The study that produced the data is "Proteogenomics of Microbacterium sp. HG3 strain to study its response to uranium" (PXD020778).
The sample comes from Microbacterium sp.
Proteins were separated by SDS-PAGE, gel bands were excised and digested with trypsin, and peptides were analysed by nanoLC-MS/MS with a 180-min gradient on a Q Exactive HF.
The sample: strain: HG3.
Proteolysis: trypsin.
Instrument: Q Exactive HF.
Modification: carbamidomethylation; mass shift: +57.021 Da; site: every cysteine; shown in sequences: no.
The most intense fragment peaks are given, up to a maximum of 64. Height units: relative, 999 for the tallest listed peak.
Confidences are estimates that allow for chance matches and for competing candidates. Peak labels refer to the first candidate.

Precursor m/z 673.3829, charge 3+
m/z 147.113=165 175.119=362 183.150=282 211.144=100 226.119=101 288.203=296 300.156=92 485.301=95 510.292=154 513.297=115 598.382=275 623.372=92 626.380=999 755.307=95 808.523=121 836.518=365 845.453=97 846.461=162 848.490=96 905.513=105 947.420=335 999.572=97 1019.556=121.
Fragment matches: [(147.113, "y1 +K"), (510.292, "y4 +YTV"), (848.490, "y7 +PQI"), (905.513, "y8 +G"), (1019.556, "y9 +N"), (513.297, "b4"), (626.380, "b5 +I"), (836.518, "b7 +PL"), (999.572, "b8 +Y"), (485.301, "a4"), (598.382, "a5"), (808.523, "a7"), (183.150, "int. IP-CO"), (211.144, "int. IP"), (226.119, "int. PQ")]
Candidate sequences:
  RWGLIPLYNGPQIYTVK (prob. 90%)
Elemental formula: C97H148N24O23; Monoisotopic mass: 2017.1149 Da; Precursor error: +5.9 ppm; Matched intensity: 68%; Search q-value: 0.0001; Precursor neutral mass: 2017.127 Da; Order not shown by the fragments: R1-L4, P6-L7, P11-I13, Y14-V16